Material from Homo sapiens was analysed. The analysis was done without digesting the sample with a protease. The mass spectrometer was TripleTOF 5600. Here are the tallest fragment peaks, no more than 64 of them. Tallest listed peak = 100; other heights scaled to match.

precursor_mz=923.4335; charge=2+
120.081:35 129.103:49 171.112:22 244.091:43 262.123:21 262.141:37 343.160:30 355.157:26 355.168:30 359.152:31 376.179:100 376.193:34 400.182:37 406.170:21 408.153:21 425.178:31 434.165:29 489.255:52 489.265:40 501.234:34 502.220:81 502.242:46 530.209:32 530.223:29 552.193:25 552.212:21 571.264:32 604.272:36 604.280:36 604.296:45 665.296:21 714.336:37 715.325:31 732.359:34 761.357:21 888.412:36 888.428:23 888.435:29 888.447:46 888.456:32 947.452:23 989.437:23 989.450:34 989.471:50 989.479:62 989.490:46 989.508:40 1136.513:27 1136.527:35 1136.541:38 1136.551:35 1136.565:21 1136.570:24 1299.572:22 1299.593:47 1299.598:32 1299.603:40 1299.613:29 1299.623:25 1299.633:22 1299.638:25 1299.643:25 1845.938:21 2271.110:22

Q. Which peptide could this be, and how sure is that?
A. LGDNFYFTGVQDINDK
Reliability: almost certain

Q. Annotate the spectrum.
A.
immonium F	120.081
y1-H2O	129.103
b2	171.112
y2	262.141
VQD internal	343.160
y3-NH3	359.152
y3	376.179
b4	400.182
GDNF internal	434.165
y4	489.265
b5-NH3	530.223
y5	604.296
y6-H2O	714.336
y6-NH3	715.325
y6	732.359
y8	888.447
y9	989.490
y10	1136.565
y11	1299.623

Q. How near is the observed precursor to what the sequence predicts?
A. The calculated value is m/z 923.4363, and the resulting error is -3.1 ppm.

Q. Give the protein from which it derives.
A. Tartrate-resistant acid phosphatase type 5 (ACP5, P13686), residues 69 to 84.

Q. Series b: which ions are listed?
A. b2 and b4.